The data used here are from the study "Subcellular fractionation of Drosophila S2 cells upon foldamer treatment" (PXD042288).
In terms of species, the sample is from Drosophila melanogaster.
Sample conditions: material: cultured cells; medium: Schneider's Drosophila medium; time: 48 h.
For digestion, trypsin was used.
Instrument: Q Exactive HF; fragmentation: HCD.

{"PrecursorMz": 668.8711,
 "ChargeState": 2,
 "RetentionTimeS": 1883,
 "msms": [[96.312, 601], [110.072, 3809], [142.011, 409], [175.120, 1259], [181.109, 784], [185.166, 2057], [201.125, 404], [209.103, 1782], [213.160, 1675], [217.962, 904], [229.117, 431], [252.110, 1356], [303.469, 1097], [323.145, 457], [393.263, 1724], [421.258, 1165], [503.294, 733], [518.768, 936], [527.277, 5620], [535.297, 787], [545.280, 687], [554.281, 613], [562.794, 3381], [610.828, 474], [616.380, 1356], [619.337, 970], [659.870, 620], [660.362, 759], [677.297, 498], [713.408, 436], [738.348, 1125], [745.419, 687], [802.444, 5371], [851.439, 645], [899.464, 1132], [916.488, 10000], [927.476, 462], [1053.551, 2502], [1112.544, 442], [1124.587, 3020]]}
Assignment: VLAHNGEINTLR
Assignment confidence: confident, 99%
Lower-ranked matches: none in contention
Error: +1.3 ppm
Bonds covered: 9 of 11
From protein: Glutamate synthase [NADH] (Glts, M9NFH8)
Position in protein: 311-322
Taxon: Drosophila melanogaster
Measured neutral mass: 1335.728 Da
Stretches of unproven order: N9-L11
Peaks accounted for: 110.072: imm(H); 175.120: y(1); 181.109: internal-AH-28; 185.166: a(2); 209.103: internal-AH; 213.160: b(2); 252.110: internal-HN; 323.145: internal-AHN; 393.263: a(4); 421.258: b(4); 503.294: y(4); 518.768: y(9)-17(2+); 527.277: y(9)(2+); 535.297: b(5); 554.281: y(10)-17(2+); 562.794: y(10)(2+); 610.828: y(11)-17(2+); 616.380: y(5); 619.337: y(11)(2+); 659.870: parent-18(2+); 660.362: parent-17(2+); 745.419: y(6); 802.444: y(7); 899.464: y(8)-17; 916.488: y(8); 1053.551: y(9); 1124.587: y(10)